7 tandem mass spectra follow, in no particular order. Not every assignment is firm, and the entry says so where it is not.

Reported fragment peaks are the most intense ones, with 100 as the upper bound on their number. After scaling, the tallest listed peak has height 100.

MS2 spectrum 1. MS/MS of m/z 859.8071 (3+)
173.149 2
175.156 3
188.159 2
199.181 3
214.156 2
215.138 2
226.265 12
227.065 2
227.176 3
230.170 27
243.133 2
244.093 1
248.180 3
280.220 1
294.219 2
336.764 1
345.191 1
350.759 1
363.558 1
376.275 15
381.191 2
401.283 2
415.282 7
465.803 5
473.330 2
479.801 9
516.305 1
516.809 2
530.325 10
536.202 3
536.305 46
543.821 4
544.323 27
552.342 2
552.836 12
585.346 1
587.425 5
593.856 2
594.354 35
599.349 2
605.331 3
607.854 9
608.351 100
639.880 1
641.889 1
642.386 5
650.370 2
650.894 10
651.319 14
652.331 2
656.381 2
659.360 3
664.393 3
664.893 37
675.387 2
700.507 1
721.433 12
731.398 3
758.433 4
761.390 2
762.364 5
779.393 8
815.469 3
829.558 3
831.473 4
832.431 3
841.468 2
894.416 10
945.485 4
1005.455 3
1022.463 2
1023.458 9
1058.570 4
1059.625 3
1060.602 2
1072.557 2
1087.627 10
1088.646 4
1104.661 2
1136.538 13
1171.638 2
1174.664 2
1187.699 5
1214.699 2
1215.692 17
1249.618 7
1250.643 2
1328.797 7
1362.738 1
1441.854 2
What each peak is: 376.28: y1 +K(tmt); 536.31: y2 +C(cam); 779.39: y4 +QN(deam); 894.42: y5 +D; 1023.46: y6 +E; 1136.54: y7 +L; 1249.62: y8 +I; 587.43: b1 +(tmt)-K(tmt); 294.22: b1²⁺; 700.51: b2 +L; 350.76: b2²⁺; 829.56: b3 +E; 415.28: b3²⁺; 479.80: b4²⁺ +E; 1087.63: b5 +E; 544.32: b5²⁺; 1215.69: b6 +Q; 608.35: b6²⁺; 1328.80: b7 +I; 664.89: b7²⁺; 1441.85: b8 +I; 721.43: b8²⁺; 762.36: y4-NH3; 1005.46: y6-H2O; 599.35: b6-H2O²⁺; 656.38: b7-NH3²⁺; 1187.70: a6; 199.18: internal II-CO; 215.14: internal LE-CO; 227.18: internal II; 243.13: internal LE; 244.09: internal DQ; 230.17: tag ion
Match: (tmt)-K(tmt)LEEEQIILEDQN(deam)C(cam)K(tmt) (near certain, 99%)
Bond coverage: 13 of 14 | Organism: Homo sapiens | Order not fixed by the main ion series: Q12-N13

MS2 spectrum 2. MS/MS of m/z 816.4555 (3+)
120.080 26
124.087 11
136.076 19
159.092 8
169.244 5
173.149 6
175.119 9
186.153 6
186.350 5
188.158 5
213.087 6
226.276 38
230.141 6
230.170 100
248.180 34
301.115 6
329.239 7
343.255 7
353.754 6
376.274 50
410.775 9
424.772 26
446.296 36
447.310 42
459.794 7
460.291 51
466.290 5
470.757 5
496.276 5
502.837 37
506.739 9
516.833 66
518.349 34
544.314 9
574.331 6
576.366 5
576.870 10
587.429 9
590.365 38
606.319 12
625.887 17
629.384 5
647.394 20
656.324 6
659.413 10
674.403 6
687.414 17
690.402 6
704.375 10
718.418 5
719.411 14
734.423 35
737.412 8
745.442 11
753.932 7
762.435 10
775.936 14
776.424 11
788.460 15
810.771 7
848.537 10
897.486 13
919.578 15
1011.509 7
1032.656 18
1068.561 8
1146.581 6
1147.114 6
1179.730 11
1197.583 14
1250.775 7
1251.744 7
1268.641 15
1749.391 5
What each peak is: 376.27: y1 +K(tmt); 447.31: y2 +A; 518.35: y3 +A; 647.39: y4 +E; 734.42: y5 +S; 897.49: y6 +Y; 1068.56: y8 +GN; 1197.58: y9 +Q(deam); 1268.64: y10 +A; 587.43: b1 +(tmt)-K(tmt); 848.54: b3 +FN; 424.77: b3²⁺; 919.58: b4 +A; 460.29: b4²⁺; 1032.66: b5 +L; 516.83: b5²⁺; 1179.73: b6 +F; 590.37: b6²⁺; 1250.78: b7 +A; 625.89: b7²⁺; 690.40: b8²⁺ +Q(deam); 775.94: b10²⁺ +GN; 629.38: y4-H2O; 810.77: parent-NH3³⁺; 301.12: internal Q(deam)GN; 120.08: imm F; 136.08: imm Y; 230.17: tag ion
Match: (tmt)-K(tmt)FNALFAQ(deam)GNYSEAAK(tmt) (toss-up, 55%); (tmt)-K(tmt)FNALFAQGN(deam)YSEAAK(tmt) (toss-up, 40%)
Organism: Homo sapiens

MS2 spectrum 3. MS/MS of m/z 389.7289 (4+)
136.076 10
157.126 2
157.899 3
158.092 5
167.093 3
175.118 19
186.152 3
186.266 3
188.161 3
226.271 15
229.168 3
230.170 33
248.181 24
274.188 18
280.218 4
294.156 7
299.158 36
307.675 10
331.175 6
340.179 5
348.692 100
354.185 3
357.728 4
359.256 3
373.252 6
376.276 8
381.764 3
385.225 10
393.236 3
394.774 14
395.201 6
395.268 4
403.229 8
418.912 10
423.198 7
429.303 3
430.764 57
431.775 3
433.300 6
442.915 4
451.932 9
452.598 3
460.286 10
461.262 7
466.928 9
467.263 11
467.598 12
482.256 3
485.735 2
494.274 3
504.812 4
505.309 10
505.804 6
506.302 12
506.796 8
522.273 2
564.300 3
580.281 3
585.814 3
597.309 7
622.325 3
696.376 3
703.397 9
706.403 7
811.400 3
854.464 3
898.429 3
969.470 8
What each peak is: 175.12: y1 +R; 274.19: y2 +V; 403.23: y3 +E; 597.31: y4 +H(cam); 299.16: y4²⁺; 696.38: y5 +V; 348.69: y5²⁺; 811.40: y6 +D; 898.43: y7 +S; 969.47: y8 +A; 373.25: b3²⁺ +(tmt)-K(tmt)AS; 430.76: b4²⁺ +D; 385.23: b6³⁺ +VH(cam); 461.26: b8³⁺ +EV; 158.09: y1-NH3; 580.28: y4-NH3; 340.18: y5-NH3²⁺; 294.16: internal VH(cam); 423.20: internal VH(cam)E; 230.17: tag ion
Match: (tmt)-K(tmt)ASDVH(cam)EVR (likely, 75%); something unlisted (long shot, 25%)

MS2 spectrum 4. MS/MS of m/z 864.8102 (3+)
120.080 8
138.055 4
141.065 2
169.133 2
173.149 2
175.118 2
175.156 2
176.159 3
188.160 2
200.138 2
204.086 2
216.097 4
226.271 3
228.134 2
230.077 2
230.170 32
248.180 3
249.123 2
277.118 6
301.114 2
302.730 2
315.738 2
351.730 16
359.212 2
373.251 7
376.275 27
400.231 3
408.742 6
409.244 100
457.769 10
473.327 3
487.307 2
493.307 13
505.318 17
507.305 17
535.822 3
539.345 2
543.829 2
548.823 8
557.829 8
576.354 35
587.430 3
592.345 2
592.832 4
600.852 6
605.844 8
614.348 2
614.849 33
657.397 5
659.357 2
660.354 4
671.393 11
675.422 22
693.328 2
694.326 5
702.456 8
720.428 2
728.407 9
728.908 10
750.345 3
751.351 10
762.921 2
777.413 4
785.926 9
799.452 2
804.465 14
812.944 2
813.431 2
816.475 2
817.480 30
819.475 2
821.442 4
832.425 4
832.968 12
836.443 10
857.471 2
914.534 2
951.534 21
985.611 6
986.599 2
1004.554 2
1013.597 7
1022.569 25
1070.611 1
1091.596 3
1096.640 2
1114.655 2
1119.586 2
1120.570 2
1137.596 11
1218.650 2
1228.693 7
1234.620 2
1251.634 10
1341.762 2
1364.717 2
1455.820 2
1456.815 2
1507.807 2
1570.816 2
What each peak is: 376.28: y1 +K(tmt); 505.32: y2 +E; 576.35: y3 +A; 675.42: y4 +V; 804.47: y5 +E; 951.53: y6 +F; 1022.57: y7 +A; 1137.60: y8 +N(deam); 1251.63: y9 +N; 1364.72: y10 +L; 587.43: b1 +(tmt)-K(tmt); 702.46: b2 +D; 351.73: b2²⁺; 817.48: b3 +D; 409.24: b3²⁺; 914.53: b4 +P; 457.77: b4²⁺; 1013.60: b5 +V; 507.31: b5²⁺; 1114.66: b6 +T; 557.83: b6²⁺; 1228.69: b7 +N; 614.85: b7²⁺; 671.39: b8²⁺ +L; 1455.82: b9 +N; 728.41: b9²⁺; 785.93: b10²⁺ +N(deam); 821.44: b11²⁺ +A; 487.31: y2-H2O; 1004.55: y7-H2O; 1119.59: y8-H2O; 1120.57: y8-NH3; 1234.62: y9-NH3; 1096.64: b6-H2O; 548.82: b6-H2O²⁺; 605.84: b7-H2O²⁺; 777.41: b10-NH3²⁺; 985.61: a5; 200.14: internal NL-CO; 216.10: internal TN; 228.13: internal NL; 230.08: internal NN(deam); 249.12: internal FE-CO; 277.12: internal FE; 301.11: internal NN(deam)A; 120.08: imm F; 230.17: tag ion; 728.91: b9²⁺ 13C; 1456.82: b9 13C
Match: (tmt)-K(tmt)DDPVTNLNN(deam)AFEVAEK(tmt) (near certain, 98%)
Bond coverage: 16 of 16 | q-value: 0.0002 | Organism: Homo sapiens | Order not fixed by the main ion series: none

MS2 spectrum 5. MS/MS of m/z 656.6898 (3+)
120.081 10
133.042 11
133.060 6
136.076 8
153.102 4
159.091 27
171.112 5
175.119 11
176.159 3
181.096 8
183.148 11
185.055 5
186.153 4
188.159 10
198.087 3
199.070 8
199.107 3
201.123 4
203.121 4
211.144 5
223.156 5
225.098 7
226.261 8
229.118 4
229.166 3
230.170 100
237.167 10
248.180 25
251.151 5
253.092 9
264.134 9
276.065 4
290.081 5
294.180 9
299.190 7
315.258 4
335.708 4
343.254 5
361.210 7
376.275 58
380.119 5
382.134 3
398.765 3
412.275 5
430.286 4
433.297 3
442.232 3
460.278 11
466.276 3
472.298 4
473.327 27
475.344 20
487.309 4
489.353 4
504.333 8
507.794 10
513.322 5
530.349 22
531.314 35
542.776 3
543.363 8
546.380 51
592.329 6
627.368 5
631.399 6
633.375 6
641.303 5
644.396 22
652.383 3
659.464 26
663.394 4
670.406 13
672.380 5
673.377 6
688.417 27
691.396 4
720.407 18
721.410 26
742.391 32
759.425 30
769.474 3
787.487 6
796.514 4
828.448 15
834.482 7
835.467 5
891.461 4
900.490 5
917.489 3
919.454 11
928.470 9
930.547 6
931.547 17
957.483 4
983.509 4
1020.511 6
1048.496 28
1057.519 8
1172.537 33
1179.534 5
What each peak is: 376.28: y1 +K(tmt); 475.34: y2 +V; 546.38: y3 +A; 659.46: y4 +L; 398.77: y5²⁺ +H; 299.19: b1 +(tmt)-S(-h2o); 412.28: b2 +L; 513.32: b3 +T; 627.37: b4 +N; 742.39: b5 +D; 928.47: b6 +W; 1057.52: b7 +E; 1172.54: b8 +D; 382.13: internal EDH; 159.09: imm W; 230.17: tag ion
Match: (tmt)-S(-h2o)LTNDWEDHLAVK(tmt) (toss-up, 50%); (tmt)-SLT(-h2o)NDWEDHLAVK(tmt) (toss-up, 40%); something unlisted (long shot, 10%)

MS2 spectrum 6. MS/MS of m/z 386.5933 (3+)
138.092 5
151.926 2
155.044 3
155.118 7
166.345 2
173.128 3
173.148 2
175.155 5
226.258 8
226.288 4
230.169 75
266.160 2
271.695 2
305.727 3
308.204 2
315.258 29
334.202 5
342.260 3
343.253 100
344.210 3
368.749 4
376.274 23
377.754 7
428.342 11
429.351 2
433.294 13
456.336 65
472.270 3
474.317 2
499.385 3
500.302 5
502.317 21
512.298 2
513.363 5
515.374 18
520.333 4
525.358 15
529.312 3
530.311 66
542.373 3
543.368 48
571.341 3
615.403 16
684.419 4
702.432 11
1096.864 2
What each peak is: 376.27: y1 +K(tmt); 433.29: y2 +G; 502.32: y3 +S(-h2o); 615.40: y4 +I; 308.20: y4²⁺; 702.43: y5 +S; 343.25: b1 +(tmt)-L; 456.34: b2 +L; 543.37: b3 +S; 684.42: y5-H2O; 525.36: b3-H2O; 315.26: a1; 428.34: a2; 515.37: a3; 230.17: tag ion
Match: (tmt)-LLSIS(-h2o)GK(tmt) (toss-up, 60%); (tmt)-LLSLS(-h2o)GK(tmt) (long shot, 25%); something unlisted (long shot, 15%)

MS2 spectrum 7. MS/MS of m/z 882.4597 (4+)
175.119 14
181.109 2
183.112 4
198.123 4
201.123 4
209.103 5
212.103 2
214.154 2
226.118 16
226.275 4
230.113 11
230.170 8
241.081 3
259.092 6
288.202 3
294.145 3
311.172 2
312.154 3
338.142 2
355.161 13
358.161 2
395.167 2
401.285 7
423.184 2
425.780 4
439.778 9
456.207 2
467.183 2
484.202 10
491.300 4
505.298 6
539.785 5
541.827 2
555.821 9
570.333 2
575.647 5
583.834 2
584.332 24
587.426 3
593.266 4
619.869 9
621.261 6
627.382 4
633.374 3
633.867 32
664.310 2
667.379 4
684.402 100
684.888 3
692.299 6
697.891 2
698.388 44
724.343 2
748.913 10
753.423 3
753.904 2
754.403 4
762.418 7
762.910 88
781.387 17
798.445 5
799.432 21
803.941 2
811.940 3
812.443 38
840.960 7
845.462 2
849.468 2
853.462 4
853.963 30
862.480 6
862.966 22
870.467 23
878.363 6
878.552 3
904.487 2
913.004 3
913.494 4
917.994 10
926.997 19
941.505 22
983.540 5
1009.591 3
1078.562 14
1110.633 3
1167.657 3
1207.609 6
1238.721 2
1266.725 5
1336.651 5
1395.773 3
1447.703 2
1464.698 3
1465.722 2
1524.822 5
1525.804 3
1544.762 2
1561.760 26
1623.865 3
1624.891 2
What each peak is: 175.12: y1 +R; 288.20: y2 +L; 401.29: y3 +L; 627.38: y5 +PE; 684.40: y6 +G; 799.43: y7 +N(deam); 870.47: y8 +A; 941.51: y9 +A; 1078.56: y10 +H; 539.79: y10²⁺; 1207.61: y11 +E; 1336.65: y12 +E; 1464.70: y13 +Q; 1561.76: y14 +P; 781.39: y14²⁺; 587.43: b1 +(tmt)-K(tmt); 878.55: b3 +YQ; 439.78: b3²⁺; 1009.59: b4 +M; 505.30: b4²⁺; 1110.63: b5 +T; 555.82: b5²⁺; 1167.66: b6 +G; 584.33: b6²⁺; 1266.73: b7 +V; 633.87: b7²⁺; 1395.77: b8 +E; 698.39: b8²⁺; 1524.82: b9 +E; 762.91: b9²⁺; 812.44: b10²⁺ +V; 862.97: b11²⁺ +T; 927.00: b12²⁺ +Q; 983.54: b13²⁺ +I; 667.38: y6-NH3; 724.34: y13-NH3²⁺; 753.90: b9-H2O²⁺; 754.40: b9-NH3²⁺; 853.96: b11-H2O²⁺; 917.99: b12-H2O²⁺; 181.11: internal HA-CO; 183.11: internal VT-H2O; 198.12: internal PQ-CO; 201.12: internal VT; 209.10: internal HA; 212.10: internal TQ-H2O; 226.12: internal PQ; 230.11: internal TQ; 241.08: internal EE-H2O; 259.09: internal EE; 355.16: internal PQE; 358.16: internal VEE; 395.17: internal HAAN(deam); 484.20: internal PQEE; 621.26: internal PQEEH; 692.30: internal PQEEHA; 230.17: tag ion
Match: (tmt)-K(tmt)YQMTGVEEVTQIPQEEHAAN(deam)GPELLR (near certain, 99%)
Bond coverage: 24 of 26 | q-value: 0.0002 | Organism: Homo sapiens | Order not fixed by the main ion series: Y2-Q3, P23-E24

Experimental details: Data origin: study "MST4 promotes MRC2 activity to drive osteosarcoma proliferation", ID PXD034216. The sample was obtained from Homo sapiens. Conditions of this sample: strain: SaOS-2; material: osteosarcoma cells; tmt mix: MST4 overexpression and empty vector control, three replicates each. For digestion, trypsin was used. Fragment spectra were generated by HCD and measured on Orbitrap Fusion.